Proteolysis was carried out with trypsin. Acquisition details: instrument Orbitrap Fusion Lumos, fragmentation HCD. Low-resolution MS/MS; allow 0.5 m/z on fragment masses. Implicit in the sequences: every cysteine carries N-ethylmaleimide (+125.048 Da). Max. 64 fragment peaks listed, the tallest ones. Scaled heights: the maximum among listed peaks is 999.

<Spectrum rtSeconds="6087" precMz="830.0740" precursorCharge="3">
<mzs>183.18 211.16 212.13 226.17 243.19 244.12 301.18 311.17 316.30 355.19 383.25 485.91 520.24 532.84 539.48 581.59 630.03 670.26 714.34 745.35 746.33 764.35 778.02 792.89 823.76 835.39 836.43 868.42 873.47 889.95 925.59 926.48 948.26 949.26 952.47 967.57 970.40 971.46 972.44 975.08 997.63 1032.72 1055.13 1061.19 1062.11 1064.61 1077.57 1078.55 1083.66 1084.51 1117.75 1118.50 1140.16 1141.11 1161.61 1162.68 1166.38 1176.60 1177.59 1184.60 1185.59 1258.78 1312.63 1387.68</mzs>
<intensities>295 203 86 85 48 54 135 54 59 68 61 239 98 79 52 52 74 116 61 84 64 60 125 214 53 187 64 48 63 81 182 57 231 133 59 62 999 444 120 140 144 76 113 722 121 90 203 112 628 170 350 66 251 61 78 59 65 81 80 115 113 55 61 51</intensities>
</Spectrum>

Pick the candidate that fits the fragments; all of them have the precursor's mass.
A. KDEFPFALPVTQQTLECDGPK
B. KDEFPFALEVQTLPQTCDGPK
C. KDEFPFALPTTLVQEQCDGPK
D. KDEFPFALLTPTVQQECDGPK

The answer is B.

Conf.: almost certain, 99%
What each peak is:
- 301.18: y(3)
- 745.35: y(6)
- 873.47: y(7)
- 970.40: y(8)
- 485.91: y(8)++
- 1083.66: y(9)
- 1184.60: y(10)
- 1312.63: y(11)
- 520.24: b(4)
- 764.35: b(6)
- 835.39: b(7)
- 1077.57: b(9)
- 539.48: b(9)++
- 1176.60: b(10)
- 952.47: y(8)-H2O
- 355.19: b(3)-H2O
- 1387.68: b(12)-H2O
- 226.17: y(2)-H2O or b(2)-H2O
- 836.43: b(7) M+1
- 971.46: y(8) M+1
- 1078.55: b(9) M+1
- 1084.51: y(9) M+1